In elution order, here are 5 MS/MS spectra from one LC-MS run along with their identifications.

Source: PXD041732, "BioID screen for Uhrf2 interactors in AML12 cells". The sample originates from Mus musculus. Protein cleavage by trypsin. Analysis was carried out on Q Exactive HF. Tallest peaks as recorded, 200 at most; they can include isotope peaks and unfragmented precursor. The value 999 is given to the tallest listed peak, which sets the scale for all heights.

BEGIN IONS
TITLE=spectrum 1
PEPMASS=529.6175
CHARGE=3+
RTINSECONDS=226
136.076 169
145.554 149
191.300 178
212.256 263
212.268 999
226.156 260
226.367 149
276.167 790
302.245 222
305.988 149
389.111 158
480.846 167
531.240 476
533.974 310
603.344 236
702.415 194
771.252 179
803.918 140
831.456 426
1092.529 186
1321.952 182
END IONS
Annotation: y2 at 276.17, y5 at 603.34, y6 at 702.42, y7 at 831.46, b5 at 531.24
Best candidate: ASKEDPKEVLVDTR
Probability correct: 0.90
Formula: C67H115N19O25
Monoisotopic mass: 1585.8312 Da
From protein: Proliferation marker protein Ki-67 (Mki67, E9PVX6)

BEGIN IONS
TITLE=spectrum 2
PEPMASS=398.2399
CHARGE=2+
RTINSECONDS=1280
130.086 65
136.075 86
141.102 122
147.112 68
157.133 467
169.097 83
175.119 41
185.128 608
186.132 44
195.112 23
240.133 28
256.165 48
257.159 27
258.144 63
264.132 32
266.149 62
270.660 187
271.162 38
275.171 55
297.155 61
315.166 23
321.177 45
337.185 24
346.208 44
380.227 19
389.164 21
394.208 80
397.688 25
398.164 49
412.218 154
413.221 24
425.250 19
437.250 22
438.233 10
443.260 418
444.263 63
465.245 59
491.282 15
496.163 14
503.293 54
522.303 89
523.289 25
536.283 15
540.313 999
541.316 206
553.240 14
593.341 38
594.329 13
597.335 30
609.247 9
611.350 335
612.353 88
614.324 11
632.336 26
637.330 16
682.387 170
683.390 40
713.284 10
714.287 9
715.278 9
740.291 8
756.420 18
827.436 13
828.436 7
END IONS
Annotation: y1 at 147.11, y2 at 275.17, y3 at 346.21, y4 at 443.26, y5 at 540.31, y5 2+ at 270.66, y6 at 611.35, y7 at 682.39, b2 at 185.13, b3 at 256.17, y1-NH3 at 130.09, y2-H2O at 257.16, y2-NH3 at 258.14, y4-H2O at 425.25, y5-NH3 at 523.29, y6-NH3 at 594.33, b6-H2O at 503.29, b7-NH3 at 632.34, a2 at 157.13, internal-AP-CO at 141.10, internal-AP at 169.10, internal-PP at 195.11, internal-AAP at 240.13, internal-APP at 266.15, internal-PAQ at 297.16, internal-AAPP at 337.19, internal-PPAQ at 394.21, b2 iso1 at 186.13, y5 2+ iso1 at 271.16, y4 iso1 at 444.26, y5 iso1 at 541.32, y6 iso1 at 612.35, y7 iso1 at 683.39
Best candidate: LAAPPAQK
Probability correct: 0.99
Formula: C36H62N10O10
Monoisotopic mass: 794.4650 Da
From protein: DNA polymerase delta subunit 3 (Pold3, Q9EQ28)

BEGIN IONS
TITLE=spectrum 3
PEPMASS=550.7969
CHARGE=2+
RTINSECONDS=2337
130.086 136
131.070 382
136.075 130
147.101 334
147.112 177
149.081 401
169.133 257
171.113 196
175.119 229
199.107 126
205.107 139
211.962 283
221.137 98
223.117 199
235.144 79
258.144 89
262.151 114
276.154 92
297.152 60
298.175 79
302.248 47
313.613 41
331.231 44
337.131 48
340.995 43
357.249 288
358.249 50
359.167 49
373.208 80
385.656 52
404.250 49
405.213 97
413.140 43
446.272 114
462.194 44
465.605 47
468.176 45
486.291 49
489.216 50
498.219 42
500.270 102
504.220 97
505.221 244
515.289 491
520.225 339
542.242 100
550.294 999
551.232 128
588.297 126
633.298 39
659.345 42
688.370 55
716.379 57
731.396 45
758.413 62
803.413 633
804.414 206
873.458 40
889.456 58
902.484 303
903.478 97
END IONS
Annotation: y1 at 147.11, y3 at 357.25, y4 at 486.29, y6 at 716.38, y7 at 803.41, y8 at 902.48, y9 2+ at 500.27, b2 at 199.11, b3 at 298.18, y1-NH3 at 130.09, a2 at 171.11, y3 iso1 at 358.25, y7 iso1 at 804.41
Best candidate: TPVSETEPLK
Probability correct: 0.99
Formula: C48H81N11O18
Monoisotopic mass: 1099.5761 Da
From protein: Proliferation marker protein Ki-67 (Mki67, E9PVX6)

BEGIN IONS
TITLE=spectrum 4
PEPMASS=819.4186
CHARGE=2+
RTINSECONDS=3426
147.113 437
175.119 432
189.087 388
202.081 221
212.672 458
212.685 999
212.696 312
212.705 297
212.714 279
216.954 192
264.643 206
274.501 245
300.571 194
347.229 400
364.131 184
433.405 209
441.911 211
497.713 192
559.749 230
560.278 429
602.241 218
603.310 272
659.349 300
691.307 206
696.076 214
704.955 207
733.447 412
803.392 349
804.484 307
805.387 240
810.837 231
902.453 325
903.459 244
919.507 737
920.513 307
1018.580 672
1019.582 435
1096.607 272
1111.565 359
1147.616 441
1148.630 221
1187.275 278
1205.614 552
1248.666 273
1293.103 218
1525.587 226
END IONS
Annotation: y1 at 147.11, y3 at 347.23, y7 at 733.45, y8 at 804.48, y9 at 919.51, y10 at 1018.58, y11 at 1147.62, y12 at 1248.67, b2 at 189.09, y13-H2O 2+ at 659.35, b6-H2O at 602.24, y9 iso1 at 920.51, y10 iso1 at 1019.58
Best candidate: TSNSTEVDASSIVSLK
Probability correct: 0.99
Formula: C67H116N18O29
Monoisotopic mass: 1636.8156 Da
From protein: Protein NPAT (Npat, Q8BMA5)

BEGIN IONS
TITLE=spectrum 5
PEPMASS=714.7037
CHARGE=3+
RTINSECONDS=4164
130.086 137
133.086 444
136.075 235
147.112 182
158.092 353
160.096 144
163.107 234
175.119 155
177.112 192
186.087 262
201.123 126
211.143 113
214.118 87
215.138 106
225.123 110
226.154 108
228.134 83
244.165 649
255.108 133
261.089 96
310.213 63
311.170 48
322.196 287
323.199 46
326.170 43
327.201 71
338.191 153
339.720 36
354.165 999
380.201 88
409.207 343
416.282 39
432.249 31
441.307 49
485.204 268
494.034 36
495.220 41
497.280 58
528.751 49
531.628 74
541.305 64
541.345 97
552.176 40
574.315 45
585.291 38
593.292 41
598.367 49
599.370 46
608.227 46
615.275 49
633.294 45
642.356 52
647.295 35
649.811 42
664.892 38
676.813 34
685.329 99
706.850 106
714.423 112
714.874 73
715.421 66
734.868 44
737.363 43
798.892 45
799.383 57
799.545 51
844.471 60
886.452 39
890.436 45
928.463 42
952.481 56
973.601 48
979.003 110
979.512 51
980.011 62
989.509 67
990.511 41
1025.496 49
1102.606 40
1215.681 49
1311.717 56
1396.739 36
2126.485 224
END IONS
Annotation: y1 at 147.11, y2 at 244.17, y8 at 844.47, y13 at 1311.72, y19 2+ at 979.00, b2 at 186.09, b11 2+ at 528.75, b12 2+ at 585.29, b13 2+ at 649.81, b14 2+ at 685.33, b15 2+ at 734.87, b16 2+ at 799.38, y1-NH3 at 130.09, y2-H2O at 226.15, b3-H2O at 255.11, b14-NH3 2+ at 676.81, b20-H2O 2+ at 989.51, a2 at 158.09, y19 2+ iso1 at 979.51, y19 2+ iso2 at 980.01
Best candidate: NASVNAHHGPALEAVETTVPK
Probability correct: 0.99
Formula: C92H148N28O31
Monoisotopic mass: 2141.0865 Da
From protein: Tyrosine-protein kinase BAZ1B (Baz1b, Q9Z277)